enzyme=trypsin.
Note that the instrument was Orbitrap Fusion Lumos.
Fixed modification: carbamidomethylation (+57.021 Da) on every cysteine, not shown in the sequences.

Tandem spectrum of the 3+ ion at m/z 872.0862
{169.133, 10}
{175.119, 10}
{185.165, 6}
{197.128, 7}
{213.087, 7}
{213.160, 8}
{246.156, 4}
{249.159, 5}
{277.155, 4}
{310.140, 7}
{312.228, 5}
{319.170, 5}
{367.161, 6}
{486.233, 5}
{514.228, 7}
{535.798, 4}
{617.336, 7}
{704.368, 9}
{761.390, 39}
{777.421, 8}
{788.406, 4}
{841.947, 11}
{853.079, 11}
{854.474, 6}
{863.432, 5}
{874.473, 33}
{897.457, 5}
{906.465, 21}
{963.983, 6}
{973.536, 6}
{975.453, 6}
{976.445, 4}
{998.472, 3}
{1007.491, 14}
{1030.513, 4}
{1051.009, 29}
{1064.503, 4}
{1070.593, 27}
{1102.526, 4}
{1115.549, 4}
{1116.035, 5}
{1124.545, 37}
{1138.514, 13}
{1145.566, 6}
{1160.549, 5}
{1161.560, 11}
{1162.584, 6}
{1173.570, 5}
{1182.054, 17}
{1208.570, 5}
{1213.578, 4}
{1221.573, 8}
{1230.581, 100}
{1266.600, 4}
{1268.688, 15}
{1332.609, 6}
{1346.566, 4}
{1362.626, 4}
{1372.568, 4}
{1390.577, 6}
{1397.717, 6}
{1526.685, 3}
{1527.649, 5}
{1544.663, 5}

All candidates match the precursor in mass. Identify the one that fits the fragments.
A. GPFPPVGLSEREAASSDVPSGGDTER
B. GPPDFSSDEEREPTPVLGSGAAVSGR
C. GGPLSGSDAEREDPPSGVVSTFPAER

Best fit: B
Looking at matched b and y ions, we get 2 for A, 22 for B and 3 for C.

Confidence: 0.99
Labelled peaks: 169.133 internal PV-CO | 175.119 y1 | 185.165 internal VL-CO | 197.128 internal PV | 213.087 internal PD | 213.160 internal VL | 310.140 internal PPD | 319.170 y3 | 367.161 b4 | 486.233 a5 | 514.228 b5 | 535.798 y12²⁺ | 617.336 y7 | 704.368 y8 | 761.390 y9 | 777.421 y16²⁺ | 841.947 y17²⁺ | 853.079 y25³⁺ | 874.473 y10 | 897.457 y18-H2O²⁺ | 906.465 y18²⁺ | 963.983 y19²⁺ | 973.536 y11 | 1007.491 y20²⁺ | 1051.009 y21²⁺ | 1070.593 y12 | 1115.549 y22-H2O²⁺ | 1116.035 y22-NH3²⁺ | 1124.545 y22²⁺ | 1182.054 y23²⁺ | 1221.573 y24-H2O²⁺ | 1230.581 y24²⁺ | 1268.688 y14 | 1544.663 b14